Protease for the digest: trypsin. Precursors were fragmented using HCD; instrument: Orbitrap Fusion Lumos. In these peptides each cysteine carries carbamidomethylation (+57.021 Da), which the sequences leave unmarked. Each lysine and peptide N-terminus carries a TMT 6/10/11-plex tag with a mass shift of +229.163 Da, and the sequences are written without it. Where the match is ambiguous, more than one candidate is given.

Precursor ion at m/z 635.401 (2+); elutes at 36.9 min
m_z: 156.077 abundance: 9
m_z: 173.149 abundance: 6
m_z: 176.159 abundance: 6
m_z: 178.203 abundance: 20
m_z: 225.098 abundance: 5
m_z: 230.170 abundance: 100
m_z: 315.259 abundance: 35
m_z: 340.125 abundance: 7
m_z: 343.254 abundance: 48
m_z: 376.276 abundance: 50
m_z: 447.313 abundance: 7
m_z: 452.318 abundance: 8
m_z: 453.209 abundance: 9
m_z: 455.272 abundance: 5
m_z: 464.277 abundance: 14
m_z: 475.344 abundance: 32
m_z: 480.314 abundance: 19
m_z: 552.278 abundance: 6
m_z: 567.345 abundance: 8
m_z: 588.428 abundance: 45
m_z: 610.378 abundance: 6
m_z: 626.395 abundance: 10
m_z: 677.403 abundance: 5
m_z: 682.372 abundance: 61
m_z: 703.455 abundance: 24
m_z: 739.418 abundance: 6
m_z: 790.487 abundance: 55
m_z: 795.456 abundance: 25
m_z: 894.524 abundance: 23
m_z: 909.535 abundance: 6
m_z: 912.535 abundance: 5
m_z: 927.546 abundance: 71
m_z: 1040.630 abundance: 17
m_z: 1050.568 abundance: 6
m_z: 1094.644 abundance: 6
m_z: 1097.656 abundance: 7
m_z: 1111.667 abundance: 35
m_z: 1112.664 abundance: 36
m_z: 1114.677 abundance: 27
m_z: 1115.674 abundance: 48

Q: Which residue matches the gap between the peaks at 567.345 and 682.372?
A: Observed 115.027, residue mass 115.027, matched to aspartate (D).

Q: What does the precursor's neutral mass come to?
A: By the relation M = (m/z − 1.00728) × 2, M is 1268.787 Da.

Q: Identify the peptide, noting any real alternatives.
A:
#1 IHSDIVK, very high

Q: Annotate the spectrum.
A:
225.098  int. HS
230.170  intact tag
315.259  a1
340.125  int. HSD
343.254  b1
376.276  y1
452.318  a2
453.209  int. HSDI
455.272  y6-H2O++
464.277  y6++
475.344  y2
480.314  b2
567.345  b3
588.428  y3
626.395  precursor-H2O++
682.372  b4
703.455  y4
790.487  y5
795.456  b5
894.524  b6
909.535  y6-H2O
927.546  y6

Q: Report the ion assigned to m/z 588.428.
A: Ion: y3. m/z: 588.428. Corresponds to the last 3 residues (IVK), charge 1+.

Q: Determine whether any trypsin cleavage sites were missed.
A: No site was missed.